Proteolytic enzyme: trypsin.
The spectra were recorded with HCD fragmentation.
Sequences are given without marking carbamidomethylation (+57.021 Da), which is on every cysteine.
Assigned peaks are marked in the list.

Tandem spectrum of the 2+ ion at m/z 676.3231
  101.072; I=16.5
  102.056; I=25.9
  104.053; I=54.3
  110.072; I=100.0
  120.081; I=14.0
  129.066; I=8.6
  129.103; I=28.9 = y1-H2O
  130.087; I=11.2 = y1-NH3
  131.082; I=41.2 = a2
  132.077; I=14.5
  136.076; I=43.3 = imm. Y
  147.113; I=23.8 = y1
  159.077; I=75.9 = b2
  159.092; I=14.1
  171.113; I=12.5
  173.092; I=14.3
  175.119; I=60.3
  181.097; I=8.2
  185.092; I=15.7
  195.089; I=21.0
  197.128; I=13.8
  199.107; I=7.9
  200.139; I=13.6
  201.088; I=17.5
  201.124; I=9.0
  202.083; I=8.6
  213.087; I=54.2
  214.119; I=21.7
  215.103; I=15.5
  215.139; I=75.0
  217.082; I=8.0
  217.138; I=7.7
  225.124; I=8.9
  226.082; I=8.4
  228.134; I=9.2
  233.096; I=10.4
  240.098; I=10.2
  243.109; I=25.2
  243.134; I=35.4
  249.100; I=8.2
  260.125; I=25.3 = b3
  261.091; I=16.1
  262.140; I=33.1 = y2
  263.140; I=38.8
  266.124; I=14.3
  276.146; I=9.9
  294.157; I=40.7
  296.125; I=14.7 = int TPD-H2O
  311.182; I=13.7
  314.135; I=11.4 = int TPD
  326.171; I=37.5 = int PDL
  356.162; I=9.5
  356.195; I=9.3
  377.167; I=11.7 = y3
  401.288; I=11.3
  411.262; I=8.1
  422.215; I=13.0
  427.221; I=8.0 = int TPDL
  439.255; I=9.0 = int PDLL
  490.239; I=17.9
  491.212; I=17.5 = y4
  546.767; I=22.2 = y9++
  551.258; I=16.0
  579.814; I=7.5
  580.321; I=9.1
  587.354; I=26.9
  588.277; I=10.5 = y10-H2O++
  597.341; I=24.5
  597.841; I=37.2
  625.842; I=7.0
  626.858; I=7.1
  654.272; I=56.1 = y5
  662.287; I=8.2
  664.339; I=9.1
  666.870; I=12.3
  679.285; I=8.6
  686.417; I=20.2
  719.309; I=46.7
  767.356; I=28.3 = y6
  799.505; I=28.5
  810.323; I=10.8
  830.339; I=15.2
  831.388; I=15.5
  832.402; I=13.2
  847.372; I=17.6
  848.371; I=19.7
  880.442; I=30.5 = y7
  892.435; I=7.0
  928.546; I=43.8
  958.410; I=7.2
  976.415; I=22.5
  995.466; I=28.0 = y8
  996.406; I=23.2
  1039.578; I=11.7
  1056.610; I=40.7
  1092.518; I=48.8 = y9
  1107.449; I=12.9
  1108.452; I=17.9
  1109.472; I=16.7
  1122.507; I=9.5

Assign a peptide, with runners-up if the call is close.
SATPDLLYNDDK
Certainty: 99%
Could also be: none in contention
Probable co-eluting peptide: ELMEQGGDWER/2 at m/z 675.29, with y1 at 175.119, b2 at 243.134, y3 at 490.239, y5 at 662.287, y6 at 719.309, y7 at 847.372, y8 at 976.415, y9 at 1107.449